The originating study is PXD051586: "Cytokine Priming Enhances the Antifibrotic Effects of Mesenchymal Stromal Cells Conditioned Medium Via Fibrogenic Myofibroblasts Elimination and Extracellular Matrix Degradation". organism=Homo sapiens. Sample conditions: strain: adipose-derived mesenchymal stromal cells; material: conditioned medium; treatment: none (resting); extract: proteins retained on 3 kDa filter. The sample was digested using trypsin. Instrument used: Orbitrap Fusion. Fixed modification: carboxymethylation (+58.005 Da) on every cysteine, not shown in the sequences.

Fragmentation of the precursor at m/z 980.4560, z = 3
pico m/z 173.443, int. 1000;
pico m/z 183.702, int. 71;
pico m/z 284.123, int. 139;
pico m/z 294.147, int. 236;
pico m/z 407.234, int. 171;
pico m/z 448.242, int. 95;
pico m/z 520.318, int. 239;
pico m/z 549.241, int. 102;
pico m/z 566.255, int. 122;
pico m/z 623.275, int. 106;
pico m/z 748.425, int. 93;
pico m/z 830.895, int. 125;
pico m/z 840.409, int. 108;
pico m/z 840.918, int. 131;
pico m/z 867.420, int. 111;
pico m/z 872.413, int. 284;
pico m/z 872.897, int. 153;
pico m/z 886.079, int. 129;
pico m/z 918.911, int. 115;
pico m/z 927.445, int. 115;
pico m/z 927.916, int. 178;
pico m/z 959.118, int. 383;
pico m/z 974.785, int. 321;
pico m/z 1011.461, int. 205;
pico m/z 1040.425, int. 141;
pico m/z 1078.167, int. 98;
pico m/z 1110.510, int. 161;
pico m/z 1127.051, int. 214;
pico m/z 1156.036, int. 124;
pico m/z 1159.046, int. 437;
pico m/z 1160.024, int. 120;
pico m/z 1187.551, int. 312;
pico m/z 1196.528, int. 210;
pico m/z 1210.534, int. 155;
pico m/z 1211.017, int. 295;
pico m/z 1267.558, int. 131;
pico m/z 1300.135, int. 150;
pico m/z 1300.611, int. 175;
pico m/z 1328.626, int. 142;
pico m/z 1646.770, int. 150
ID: GPEGPQGPPGHQGPPGPDECEILDIIM[+15.9949]K (fairly high, 90%)
Intensity explained: 59%
Cleavages seen: 12 of 27
Protein: Collagen alpha-1(VI) chain (COL6A1, P12109)
Position in protein: 575-602
Protein's organism: Homo sapiens
Precursor neutral mass: 2938.346 Da
Order not shown by the fragments: G1-E3, P5-Q6, P9-H11, Q12-G13, P15-I22, L23-D24, M27-K28
Matched peaks: 284.123 (b3), 294.147 (y2), 407.234 (y3), 520.318 (y4), 549.241 (b6-NH3), 566.255 (b6), 623.275 (b7), 748.425 (y6), 840.409 (y15-CH4SO 2+), 872.413 (y15 2+), 886.079 (y25 3+), 959.118 (p-CH4SO 3+), 974.785 (p-NH3 3+), 1011.461 (b11), 1110.510 (y20 2+), 1127.051 (y21-CH4SO 2+), 1159.046 (y21 2+), 1187.551 (y22 2+), 1196.528 (b13), 1210.534 (b24 2+), 1300.135 (y24 2+), 1328.626 (y25 2+), 1646.770 (y14)